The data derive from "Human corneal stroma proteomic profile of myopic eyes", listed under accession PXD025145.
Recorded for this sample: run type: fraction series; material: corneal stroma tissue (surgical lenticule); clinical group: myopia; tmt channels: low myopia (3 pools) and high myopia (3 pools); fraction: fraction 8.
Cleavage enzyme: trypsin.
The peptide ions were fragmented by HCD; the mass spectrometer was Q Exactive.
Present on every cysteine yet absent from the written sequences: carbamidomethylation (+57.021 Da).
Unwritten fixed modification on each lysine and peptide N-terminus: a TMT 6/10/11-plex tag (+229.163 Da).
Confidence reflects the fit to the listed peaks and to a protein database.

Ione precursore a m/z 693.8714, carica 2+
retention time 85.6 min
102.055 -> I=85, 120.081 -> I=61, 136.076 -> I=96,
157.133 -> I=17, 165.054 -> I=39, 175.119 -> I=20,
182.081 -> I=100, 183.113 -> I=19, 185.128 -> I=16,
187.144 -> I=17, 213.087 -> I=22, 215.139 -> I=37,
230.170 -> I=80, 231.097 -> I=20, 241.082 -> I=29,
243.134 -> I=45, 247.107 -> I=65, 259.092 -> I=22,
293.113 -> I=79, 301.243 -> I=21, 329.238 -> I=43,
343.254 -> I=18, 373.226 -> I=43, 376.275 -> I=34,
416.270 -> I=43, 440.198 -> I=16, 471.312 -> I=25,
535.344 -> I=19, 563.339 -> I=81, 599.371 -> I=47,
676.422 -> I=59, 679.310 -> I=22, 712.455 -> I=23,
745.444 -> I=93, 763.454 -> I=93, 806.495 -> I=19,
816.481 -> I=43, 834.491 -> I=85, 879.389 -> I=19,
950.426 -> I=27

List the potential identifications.
VSFLSALEEY
Confidence: 99%

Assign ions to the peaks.
182.081	y_1
136.076	Imm-Y
745.444	b_5-H2O
763.454	b_5
834.491	b_6
102.055	Imm-E
563.339	b_3
230.170	tag ion
293.113	y_2-H2O
120.081	Imm-F
676.422	b_4
243.134	int(LE)
816.481	b_6-H2O
416.270	b_2
329.238	b_1
215.139	int(LE-CO)
241.082	int(EE-H2O)
259.092	int(EE)
301.243	a_1
231.097	int(EE-CO)
535.344	a_3
806.495	a_6
157.133	int(AL-CO)
185.128	int(AL)